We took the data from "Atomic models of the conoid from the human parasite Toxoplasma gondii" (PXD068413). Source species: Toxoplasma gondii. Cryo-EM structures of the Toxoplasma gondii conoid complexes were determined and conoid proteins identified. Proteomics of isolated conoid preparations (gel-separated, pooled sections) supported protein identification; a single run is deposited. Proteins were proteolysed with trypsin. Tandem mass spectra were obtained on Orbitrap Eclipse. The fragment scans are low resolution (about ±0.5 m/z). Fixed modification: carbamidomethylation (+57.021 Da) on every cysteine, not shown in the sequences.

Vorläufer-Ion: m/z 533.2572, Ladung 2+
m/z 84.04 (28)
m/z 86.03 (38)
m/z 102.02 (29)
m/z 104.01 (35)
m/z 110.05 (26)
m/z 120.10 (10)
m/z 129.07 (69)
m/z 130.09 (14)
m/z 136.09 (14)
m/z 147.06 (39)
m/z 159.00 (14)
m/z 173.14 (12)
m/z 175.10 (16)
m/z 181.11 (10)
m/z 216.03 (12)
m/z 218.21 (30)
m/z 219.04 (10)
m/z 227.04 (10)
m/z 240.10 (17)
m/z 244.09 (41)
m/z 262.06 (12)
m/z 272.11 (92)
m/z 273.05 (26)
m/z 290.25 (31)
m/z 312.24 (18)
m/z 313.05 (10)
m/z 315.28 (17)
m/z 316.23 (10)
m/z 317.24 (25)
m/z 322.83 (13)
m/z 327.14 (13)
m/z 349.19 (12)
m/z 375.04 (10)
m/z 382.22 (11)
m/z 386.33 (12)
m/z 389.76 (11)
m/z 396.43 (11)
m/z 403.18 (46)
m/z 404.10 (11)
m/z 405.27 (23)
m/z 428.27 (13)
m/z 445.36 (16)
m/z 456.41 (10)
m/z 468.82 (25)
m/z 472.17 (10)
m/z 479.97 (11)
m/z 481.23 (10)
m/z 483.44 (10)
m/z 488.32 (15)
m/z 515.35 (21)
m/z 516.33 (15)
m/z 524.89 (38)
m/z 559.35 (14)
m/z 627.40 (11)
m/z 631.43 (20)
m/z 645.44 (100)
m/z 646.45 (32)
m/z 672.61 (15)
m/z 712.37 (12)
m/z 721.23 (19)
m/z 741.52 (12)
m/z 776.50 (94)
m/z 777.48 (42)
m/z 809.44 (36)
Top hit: ECMLSQVAK
Probability correct: 0.99
Monoisotopic mass: 1064.4995 Da; Cleavages seen: 7 of 8; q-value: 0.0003; Order not shown by the fragments: L4-S5
Assignments: y1 at 147.06, y2 at 218.21, y3 at 317.24, y4 at 445.36, y6 at 645.44, y7 at 776.50, y8++ at 468.82, b2 at 290.25, y1-H2O at 129.07, y4-NH3 at 428.27, y5-NH3 at 515.35, y6-H2O at 627.40, b2-H2O at 272.11, b3-H2O at 403.18, a1 at 102.02, a2 at 262.06, immonium L/I at 86.03, immonium M at 104.01, b3-H2O isotope at 404.10, y6 isotope at 646.45, y7 isotope at 777.48